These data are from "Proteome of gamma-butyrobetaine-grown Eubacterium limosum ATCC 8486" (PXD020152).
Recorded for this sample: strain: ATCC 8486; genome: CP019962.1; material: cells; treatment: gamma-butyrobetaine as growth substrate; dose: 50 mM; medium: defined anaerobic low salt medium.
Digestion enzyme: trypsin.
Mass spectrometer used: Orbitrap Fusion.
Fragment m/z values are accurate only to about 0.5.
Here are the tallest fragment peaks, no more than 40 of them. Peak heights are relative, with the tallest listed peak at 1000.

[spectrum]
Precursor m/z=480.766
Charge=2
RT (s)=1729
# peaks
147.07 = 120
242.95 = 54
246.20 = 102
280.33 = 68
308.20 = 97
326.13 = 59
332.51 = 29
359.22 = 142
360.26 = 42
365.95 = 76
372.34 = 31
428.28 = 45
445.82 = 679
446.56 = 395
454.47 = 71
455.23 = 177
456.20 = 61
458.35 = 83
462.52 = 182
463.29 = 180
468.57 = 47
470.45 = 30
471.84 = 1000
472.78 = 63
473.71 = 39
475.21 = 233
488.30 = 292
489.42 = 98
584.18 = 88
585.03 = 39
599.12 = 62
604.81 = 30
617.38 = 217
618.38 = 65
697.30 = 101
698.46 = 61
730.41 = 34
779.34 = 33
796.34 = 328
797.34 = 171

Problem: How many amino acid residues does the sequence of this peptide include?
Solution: Number of residues: 8.

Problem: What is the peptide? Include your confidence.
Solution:
  ETLEELVK (confidence 0.99)

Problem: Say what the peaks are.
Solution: 147.07 [y1], 246.20 [y2], 326.13 [b3-H2O], 359.22 [y3], 360.26 [y3 isotope], 455.23 [b4-H2O], 471.84 [p-H2O^2], 488.30 [y4], 489.42 [y4 isotope], 584.18 [b5-H2O], 585.03 [b5-H2O isotope], 617.38 [y5], 618.38 [y5 isotope], 697.30 [b6-H2O], 730.41 [y6], 796.34 [b7-H2O], 797.34 [b7-H2O isotope]